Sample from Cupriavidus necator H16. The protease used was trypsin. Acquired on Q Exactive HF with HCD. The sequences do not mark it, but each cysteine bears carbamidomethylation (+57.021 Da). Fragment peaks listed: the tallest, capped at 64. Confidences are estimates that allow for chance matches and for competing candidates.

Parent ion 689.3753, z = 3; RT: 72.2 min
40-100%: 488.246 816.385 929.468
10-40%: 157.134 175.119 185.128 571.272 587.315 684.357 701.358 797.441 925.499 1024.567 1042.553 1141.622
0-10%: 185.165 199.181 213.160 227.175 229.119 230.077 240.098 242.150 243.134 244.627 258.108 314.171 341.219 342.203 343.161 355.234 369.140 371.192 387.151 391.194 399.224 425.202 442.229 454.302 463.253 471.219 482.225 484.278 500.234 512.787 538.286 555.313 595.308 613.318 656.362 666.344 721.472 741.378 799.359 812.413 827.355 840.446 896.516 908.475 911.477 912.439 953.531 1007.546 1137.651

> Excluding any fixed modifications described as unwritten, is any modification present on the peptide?
None.

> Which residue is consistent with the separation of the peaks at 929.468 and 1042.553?
Observed difference: 113.085. Matching residue: leucine or isoleucine (L/I). Residue mass: 113.084.

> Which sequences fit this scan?
ALEQELLQVLIDNVPSER
Posterior probability: 99%

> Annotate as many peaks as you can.
m/z 157.134: a2
m/z 175.119: y1
m/z 185.128: b2
m/z 185.165: internal-VL-28
m/z 199.181: internal-LL-28
m/z 213.160: internal-VL
m/z 227.175: internal-LL
m/z 229.119: internal-ID
m/z 230.077: internal-DN
m/z 240.098: internal-EQ-18
m/z 242.150: internal-LQ
m/z 243.134: internal-LE
m/z 244.627: y4^2+
m/z 258.108: internal-EQ
m/z 314.171: b3
m/z 341.219: internal-LQV
m/z 342.203: internal-LID
m/z 343.161: internal-IDN
m/z 355.234: internal-LLQ
m/z 369.140: internal-EQE-18
m/z 371.192: internal-LEQ
m/z 387.151: internal-EQE
m/z 391.194: y3
m/z 425.202: b4-17
m/z 442.229: b4
m/z 454.302: internal-LLQV
m/z 471.219: y4-17
m/z 484.278: internal-QELL
m/z 488.246: y4
m/z 500.234: internal-LEQE
m/z 571.272: b5
m/z 587.315: y5
m/z 656.362: a6
m/z 666.344: b6-18
m/z 684.357: b6
m/z 701.358: y6
m/z 797.441: b7
m/z 799.359: y7-17
m/z 816.385: y7
m/z 908.475: b8-17
m/z 912.439: y8-17
m/z 925.499: b8
m/z 929.468: y8
m/z 1007.546: b9-17
m/z 1024.567: b9
m/z 1042.553: y9
m/z 1137.651: b10
m/z 1141.622: y10

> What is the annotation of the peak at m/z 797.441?
m/z 797.441 is labelled b7, which refers to the first 7 residues (ALEQELL), charge 1+.

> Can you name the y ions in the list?
y1, y3, y4, y5, y6, y7, y8, y9 and y10.

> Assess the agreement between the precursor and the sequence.
The calculated m/z equals 689.3758; accordingly, the error equals -0.7 ppm.

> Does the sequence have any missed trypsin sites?
No site was missed.